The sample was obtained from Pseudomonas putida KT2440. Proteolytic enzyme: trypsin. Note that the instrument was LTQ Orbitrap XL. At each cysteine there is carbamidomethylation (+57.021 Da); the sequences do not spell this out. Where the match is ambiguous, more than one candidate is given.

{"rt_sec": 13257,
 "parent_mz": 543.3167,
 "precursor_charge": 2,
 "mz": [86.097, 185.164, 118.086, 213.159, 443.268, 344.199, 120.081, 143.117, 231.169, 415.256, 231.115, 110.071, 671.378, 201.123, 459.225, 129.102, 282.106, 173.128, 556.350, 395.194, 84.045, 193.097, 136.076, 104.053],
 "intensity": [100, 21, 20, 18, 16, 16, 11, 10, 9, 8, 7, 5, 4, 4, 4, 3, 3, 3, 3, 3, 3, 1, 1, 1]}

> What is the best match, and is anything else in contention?
1. LVMVIDPSLV: 99%

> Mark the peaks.
- imm L/I, 86.097
- a2, 185.164
- y1, 118.086
- b2, 213.159
- b4, 443.268
- b3, 344.199
- y2, 231.169
- y4, 415.256
- internal-VM, 231.115
- b6, 671.378
- internal-SL, 201.123
- internal-MVID, 459.225
- internal-SL-CO, 173.128
- b5, 556.350
- imm M, 104.053

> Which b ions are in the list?
b2, b3, b4, b5 and b6.

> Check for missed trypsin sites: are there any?
Zero.

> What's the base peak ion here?
Ion imm L/I is the peak at m/z 86.097: the immonium ion of leucine or isoleucine.